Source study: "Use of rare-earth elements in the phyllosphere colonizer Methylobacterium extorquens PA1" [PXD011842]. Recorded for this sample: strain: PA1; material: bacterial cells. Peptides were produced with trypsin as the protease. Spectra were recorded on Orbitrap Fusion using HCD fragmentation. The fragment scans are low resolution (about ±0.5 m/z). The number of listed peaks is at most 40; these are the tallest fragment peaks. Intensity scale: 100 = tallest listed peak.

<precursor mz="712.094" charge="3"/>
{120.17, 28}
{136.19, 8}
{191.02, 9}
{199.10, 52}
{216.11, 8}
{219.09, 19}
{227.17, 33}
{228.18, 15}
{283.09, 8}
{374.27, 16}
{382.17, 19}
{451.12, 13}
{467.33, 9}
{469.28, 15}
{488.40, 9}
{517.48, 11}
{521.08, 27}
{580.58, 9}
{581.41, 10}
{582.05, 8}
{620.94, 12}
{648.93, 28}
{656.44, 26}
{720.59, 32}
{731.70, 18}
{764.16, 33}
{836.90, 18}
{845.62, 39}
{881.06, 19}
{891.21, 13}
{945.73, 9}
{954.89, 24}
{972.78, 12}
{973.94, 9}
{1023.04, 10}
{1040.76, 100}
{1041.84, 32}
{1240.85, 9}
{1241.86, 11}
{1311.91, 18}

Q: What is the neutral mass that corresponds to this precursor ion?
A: Taking the proton mass 1.00728 off the m/z and then multiplying by 3 gives 2133.260 Da.

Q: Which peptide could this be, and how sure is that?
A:
1) LLFAYSQATVPLVTIITRK (secure, 99%)

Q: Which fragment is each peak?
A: imm F 120.17; imm Y 136.19; a2 199.10; b2 227.17; b3 374.27; y4 517.48; y9^2 521.08; y11^2 620.94; y12^2 656.44; y13^2 720.59; y14^2 764.16; y15^2 845.62; y16^2 881.06; y17-H2O^2 945.73; y17^2 954.89; y9 1040.76; y9 13C 1041.84; y11 1240.85; y12 1311.91

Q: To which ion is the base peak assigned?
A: m/z 1040.76 represents y9, namely the last 9 residues (PLVTIITRK), charge 1+.

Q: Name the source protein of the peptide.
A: Propionyl-CoA carboxylase beta chain (pccB, A0A2N9AH25), residues 382 to 400; number of other genes with the same peptide: 1.